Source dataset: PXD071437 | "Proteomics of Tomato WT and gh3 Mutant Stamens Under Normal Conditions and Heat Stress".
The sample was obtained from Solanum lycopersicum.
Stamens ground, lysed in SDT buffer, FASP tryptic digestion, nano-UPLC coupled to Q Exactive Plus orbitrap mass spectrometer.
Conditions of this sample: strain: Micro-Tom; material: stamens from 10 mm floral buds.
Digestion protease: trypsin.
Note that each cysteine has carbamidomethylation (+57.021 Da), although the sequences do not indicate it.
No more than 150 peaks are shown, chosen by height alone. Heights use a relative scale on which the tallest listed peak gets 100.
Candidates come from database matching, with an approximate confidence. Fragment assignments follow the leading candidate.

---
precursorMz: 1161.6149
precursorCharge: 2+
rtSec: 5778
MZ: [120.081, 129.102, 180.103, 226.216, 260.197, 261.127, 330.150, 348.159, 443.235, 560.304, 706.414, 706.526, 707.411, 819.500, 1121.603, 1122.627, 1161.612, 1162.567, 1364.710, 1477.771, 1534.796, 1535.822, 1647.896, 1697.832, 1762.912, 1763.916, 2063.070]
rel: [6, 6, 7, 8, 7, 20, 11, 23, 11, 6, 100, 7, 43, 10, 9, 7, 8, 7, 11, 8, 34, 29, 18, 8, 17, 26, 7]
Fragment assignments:
  260.197 y(2) +IK
  706.414 y(6)
  819.500 y(7) +I
  1121.603 y(10) +SSQ
  1364.710 y(12) +NE
  1477.771 y(13) +L
  1534.796 y(14) +G
  1647.896 y(15) +L
  1762.912 y(16) +D
  261.127 b(2) +LM[+15.9949]
  348.159 b(3) +S
  560.304 b(5) +LV
  2063.070 b(19)
  129.102 y(1)-18
  330.150 b(3)-18
  443.235 b(4)-18
  1161.612 precursor^2
  707.411 y(6) isotope
  1763.916 y(16) isotope
Suggested sequence: LM[+15.9949]SLVDLGLNESSQIPYSVIK (confidence 99%)
PTMs: oxidation on M2 | Molecular formula: C103H172N24O34S | Error: -1.6 ppm | Intensity explained: 82% | Cleavages seen: 11 of 20 | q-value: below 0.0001 | Protein match: Eukaryotic translation initiation factor 3 subunit M (LOC101255548, A0A3Q7F9C8) | Protein positions: 301-321 | Protein's organism: Solanum lycopersicum | Neutral mass: 2321.215 Da | Order not shown by the fragments: L1-M2, L4-V5, N10-E11, S12-Q14, P16-V19, I20-K21